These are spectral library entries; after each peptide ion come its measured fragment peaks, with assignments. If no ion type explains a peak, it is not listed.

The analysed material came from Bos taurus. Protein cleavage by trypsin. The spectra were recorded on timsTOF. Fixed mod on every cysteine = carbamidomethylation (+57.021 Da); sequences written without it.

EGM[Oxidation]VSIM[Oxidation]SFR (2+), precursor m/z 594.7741
316.094;346 b3-H2O
334.100;105 b3
409.224;65 y3
415.164;53 b4-H2O
492.251;127 y4-CH4SO
502.187;67 b5-H2O
556.252;294 y4
562.772;127 precursor-CH4SO(2+)
669.339;225 y5
692.367;385 y6-CH4SO
738.347;97 y6-H2O
756.364;999 y6
855.431;412 y7
Conf.: secure, 99%

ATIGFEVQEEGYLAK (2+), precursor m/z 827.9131
268.159;92 b3-H2O
331.232;103 y3
343.196;261 b4
433.207;110 int(GFEV)
472.257;164 b5-H2O
490.259;196 b5
551.313;199 y5
601.294;320 b6-H2O
619.310;157 b6
680.360;621 y6
718.371;155 b7
732.865;90 y13-H2O(2+)
937.450;689 y8
1036.525;628 y9
1161.548;99 b11
1165.582;96 y10
1312.642;143 y11
1369.662;440 y12
1482.739;999 y13
Conf.: secure, 99%